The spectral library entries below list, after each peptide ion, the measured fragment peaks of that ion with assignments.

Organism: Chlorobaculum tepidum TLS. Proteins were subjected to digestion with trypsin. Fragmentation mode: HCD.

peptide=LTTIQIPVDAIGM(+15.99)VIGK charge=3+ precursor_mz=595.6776
* 185.165 25%
* 187.144 11% a2
* 197.128 23% b2-H2O
* 204.134 13% y2
* 215.139 12% b2
* 233.164 10%
* 249.123 17%
* 252.109 9%
* 277.118 11%
* 298.176 13% b3-H2O
* 304.133 11% internal GM(+15.99)V
* 312.155 21% internal PVD
* 317.218 11% y3
* 341.145 9%
* 348.195 9%
* 358.159 11%
* 358.683 17%
* 366.673 18%
* 393.691 15%
* 457.719 18%
* 495.286 16%
* 504.279 11%
* 531.250 9%
* 556.345 15% y6-CH4SO
* 557.330 11% b5
* 585.303 15%
* 620.342 28% y6
* 634.391 10%
* 652.404 11% b6-H2O
* 670.412 9% b6
* 716.357 100%
* 732.338 27%
* 733.428 15% y7
* 793.447 9%
* 829.440 29%
* 845.423 26%
* 855.490 11% y9-CH4SO
* 919.490 18% y9
* 989.566 34%
* 1185.687 18%
Probability correct: 99%